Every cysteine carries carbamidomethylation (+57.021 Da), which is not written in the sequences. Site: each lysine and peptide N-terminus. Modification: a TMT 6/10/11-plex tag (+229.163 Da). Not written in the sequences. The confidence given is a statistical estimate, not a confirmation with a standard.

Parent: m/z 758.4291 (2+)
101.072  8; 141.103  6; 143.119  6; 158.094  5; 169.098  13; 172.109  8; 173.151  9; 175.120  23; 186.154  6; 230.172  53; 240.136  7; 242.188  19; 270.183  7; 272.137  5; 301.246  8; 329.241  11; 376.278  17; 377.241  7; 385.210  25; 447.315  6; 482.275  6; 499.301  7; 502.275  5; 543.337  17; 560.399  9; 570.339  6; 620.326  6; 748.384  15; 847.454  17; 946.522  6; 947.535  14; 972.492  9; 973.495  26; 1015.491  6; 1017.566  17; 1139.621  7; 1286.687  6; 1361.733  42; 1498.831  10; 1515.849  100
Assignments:
ion	m/z
y1 +R	175.120
y4 +PLN	499.301
y5 +A	570.339
y10	1139.621
b1 +F	377.241
b3 +NE	620.326
b4 +Q	748.384
b5 +V	847.454
b6 +V	946.522
b7 +A	1017.566
y1-NH3	158.094
y2-NH3	272.137
y4-NH3	482.275
precursor	1515.849
internal VVA	270.183
immonium Q	101.072
intact tag	230.172
Proposed peptides: {"FNEQVVAPLNR": "99%"}
PTMs: only the fixed ones; Chemical formula: C65[13C]4H111N18[15N]O19; Error: +1.9 ppm; Explained intensity: 51%; Cleavages seen: 7 of 10; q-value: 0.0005; Source protein: 3-methylmercaptopropionyl-CoA dehydrogenase (H16_A0816, Q0KDF8); Protein positions: 47-57; Neutral mass: 1514.844 Da; Residues the ladder does not order: N2-E3, P8-N10

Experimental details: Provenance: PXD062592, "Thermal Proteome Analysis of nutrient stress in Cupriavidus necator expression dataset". This sample is of Cupriavidus necator H16 origin. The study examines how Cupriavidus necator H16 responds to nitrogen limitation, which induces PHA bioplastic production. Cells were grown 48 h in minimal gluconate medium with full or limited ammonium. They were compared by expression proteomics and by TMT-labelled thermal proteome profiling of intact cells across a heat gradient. Proteins were proteolysed with trypsin. The instrument used was Q Exactive. Processing: isotope clusters collapsed and converted to charge 1; other peaks left as measured.